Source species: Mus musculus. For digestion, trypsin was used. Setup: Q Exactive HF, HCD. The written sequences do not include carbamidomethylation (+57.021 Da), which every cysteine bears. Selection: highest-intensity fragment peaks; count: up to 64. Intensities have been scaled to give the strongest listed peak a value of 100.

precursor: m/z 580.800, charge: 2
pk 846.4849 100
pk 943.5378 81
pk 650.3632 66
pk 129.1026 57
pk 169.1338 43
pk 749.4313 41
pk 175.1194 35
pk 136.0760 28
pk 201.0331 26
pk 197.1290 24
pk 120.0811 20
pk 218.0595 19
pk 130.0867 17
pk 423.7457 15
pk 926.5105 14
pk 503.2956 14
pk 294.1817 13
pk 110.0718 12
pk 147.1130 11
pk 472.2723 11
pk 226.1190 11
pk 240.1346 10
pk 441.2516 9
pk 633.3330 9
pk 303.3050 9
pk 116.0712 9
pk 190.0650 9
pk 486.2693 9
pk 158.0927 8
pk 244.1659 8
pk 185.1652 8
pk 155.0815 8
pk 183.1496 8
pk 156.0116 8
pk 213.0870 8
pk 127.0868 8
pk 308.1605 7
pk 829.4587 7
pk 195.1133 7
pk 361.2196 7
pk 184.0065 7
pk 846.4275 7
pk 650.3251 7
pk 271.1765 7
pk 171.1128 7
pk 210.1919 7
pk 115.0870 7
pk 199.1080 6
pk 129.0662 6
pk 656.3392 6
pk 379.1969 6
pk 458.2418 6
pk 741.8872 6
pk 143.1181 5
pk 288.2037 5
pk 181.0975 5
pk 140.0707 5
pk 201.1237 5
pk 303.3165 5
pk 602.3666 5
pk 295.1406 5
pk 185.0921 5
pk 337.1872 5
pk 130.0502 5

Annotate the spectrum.
175.1194 y(1)
288.2037 y(2)
503.2956 y(4)
650.3632 y(5)
749.4313 y(6)
846.4849 y(7)
423.7457 y(7)++
943.5378 y(8)
472.2723 y(8)++
218.0595 b(2)
158.0927 y(1)-NH3
271.1765 y(2)-NH3
486.2693 y(4)-NH3
633.3330 y(5)-NH3
829.4587 y(7)-NH3
926.5105 y(8)-NH3
190.0650 a(2)
169.1338 int PV-CO
195.1133 int PP
197.1290 int PV
294.1817 int PPV
441.2516 int PPVF
458.2418 int PVFN
656.3392 int PPVFNT
120.0811 immonium F

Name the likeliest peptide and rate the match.
GCPPVFNTLR (almost certain)

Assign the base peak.
The m/z 846.4849 peak is y(7), meaning the last 7 residues (PVFNTLR), charge 1+.

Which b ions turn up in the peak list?
b2.